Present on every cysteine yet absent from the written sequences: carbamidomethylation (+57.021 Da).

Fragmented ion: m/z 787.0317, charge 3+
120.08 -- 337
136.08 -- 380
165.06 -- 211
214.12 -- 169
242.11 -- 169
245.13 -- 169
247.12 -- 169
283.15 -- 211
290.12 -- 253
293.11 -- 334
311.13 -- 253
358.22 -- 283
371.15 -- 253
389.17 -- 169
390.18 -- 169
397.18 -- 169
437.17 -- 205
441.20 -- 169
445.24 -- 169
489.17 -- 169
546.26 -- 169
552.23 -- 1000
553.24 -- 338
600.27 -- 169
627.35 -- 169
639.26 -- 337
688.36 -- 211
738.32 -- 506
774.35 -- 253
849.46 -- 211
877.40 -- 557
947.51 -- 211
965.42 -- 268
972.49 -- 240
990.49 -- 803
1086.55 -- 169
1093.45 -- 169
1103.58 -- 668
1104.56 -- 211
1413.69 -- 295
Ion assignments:
m/z 552.23: y5
m/z 639.26: y6 +S
m/z 1093.45: y10
m/z 877.40: b9
m/z 990.49: b10 +L
m/z 1103.58: b11 +I
m/z 437.17: y4-H2O
m/z 441.20: b5-H2O
m/z 972.49: b10-H2O
m/z 1086.55: b11-NH3
m/z 242.11: internal SPG
m/z 245.13: internal PF
m/z 120.08: F immonium
m/z 136.08: Y immonium
Likeliest peptide: ISGNSSSPFLIYFYGSSPGSEY
Reliability: 0.90
Mods: none; Bond coverage: 6 of 21; Precursor neutral mass: 2358.073 Da; Residues the ladder does not order: I1-F9, F13-S16, P18-Y22

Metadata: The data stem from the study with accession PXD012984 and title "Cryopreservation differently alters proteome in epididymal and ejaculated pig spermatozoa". Sample organism: Sus scrofa domesticus. Sperm pellets extracted in urea/thiourea/CHAPS buffer, cleaned by 1D SDS-PAGE, in-gel trypsin digestion; nanoLC C18 180 min gradient on TripleTOF 5600, data-dependent acquisition for the spectral library and SWATH for quantification. Experimental condition: material: spermatozoa. Proteolytic enzyme: trypsin. The mass spectrometer used for acquisition was TripleTOF 5600.